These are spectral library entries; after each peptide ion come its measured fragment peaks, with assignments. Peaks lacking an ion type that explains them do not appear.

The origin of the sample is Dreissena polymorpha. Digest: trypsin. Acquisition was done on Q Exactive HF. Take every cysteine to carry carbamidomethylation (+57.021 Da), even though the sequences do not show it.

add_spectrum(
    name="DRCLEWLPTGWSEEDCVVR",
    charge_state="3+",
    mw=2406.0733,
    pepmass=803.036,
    mz_values=np.array([171.1133, 175.1195, 181.0975, 199.1079, 216.1137, 217.0822, 238.1191, 244.1080, 255.1096, 256.1303, 257.1618, 272.1341, 274.1877, 373.2564, 529.2441, 533.2878, 545.2551, 646.2947, 648.3091, 657.2626, 674.2943, 717.8201, 718.3223, 759.3430, 777.3583, 832.3788, 860.3739, 888.3857, 906.4008, 945.4612, 973.4580, 993.4327, 1143.5638, 1171.5613, 1179.5117, 1236.5344, 1337.5765, 1416.6208, 1434.6353]),
    intensity_values=np.array([21, 29, 10, 16, 6, 3, 22, 7, 5, 9, 3, 6, 16, 7, 3, 45, 8, 8, 25, 5, 83, 11, 13, 3, 33, 20, 90, 6, 38, 79, 100, 97, 3, 3, 25, 50, 29, 18, 61]),
    assignment=["int PT-CO", "y1", "int PT-H2O", "int PT", "int GW-CO", "int SE", "int PTG-H2O", "int GW", "b2-NH3", "int PTG", "y2-NH3", "b2", "y2", "y3", "int PTGWS", "y4", "b4", "a5", "y5", "b5-NH3", "b5", "y12²⁺", "y12²⁺ isotope", "y6-H2O", "y6", "a6", "b6", "y7-H2O", "y7", "a7", "b7", "y8", "a9", "b9", "y9", "y10", "y11", "y12-H2O", "y12"]
)
Confidence: 99%

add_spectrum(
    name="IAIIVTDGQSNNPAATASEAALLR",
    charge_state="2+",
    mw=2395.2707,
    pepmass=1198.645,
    mz_values=np.array([175.1191, 185.1285, 185.1643, 199.1805, 213.1594, 227.1745, 288.2031, 298.2123, 326.2444, 383.3013, 397.2810, 401.2865, 411.2966, 472.3246, 482.3711, 510.3664, 543.3622, 593.4033, 672.4054, 726.4369, 759.4368, 830.4740, 931.5222, 1002.5574, 1073.5945, 1152.6394, 1170.6484, 1209.6047, 1226.6382, 1284.6937, 1398.7338, 1485.7666, 1613.8271, 1670.8468, 1768.8446, 1785.8779, 1868.9026, 1869.9010, 1886.9342, 1968.9771, 1986.0044]),
    intensity_values=np.array([18, 25, 4, 5, 6, 6, 13, 67, 8, 16, 36, 13, 26, 12, 3, 9, 17, 4, 6, 3, 22, 23, 35, 25, 9, 4, 100, 4, 4, 23, 22, 44, 10, 39, 5, 23, 5, 9, 43, 5, 17]),
    assignment=["y1", "b2", "int IV-CO", "int II-CO", "int IV", "int II", "y2", "b3", "int IIV", "a4", "int AIIV", "y3", "b4", "y4", "a5", "b5", "y5", "b6-H2O", "y6", "b7", "y7", "y8", "y9", "y10", "y11", "y12-H2O", "y12", "b12-NH3", "b12", "y13", "y14", "y15", "y16", "y17", "y18-NH3", "y18", "y19-H2O", "y19-NH3", "y19", "y20-NH3", "y20"]
)
Confidence: 99%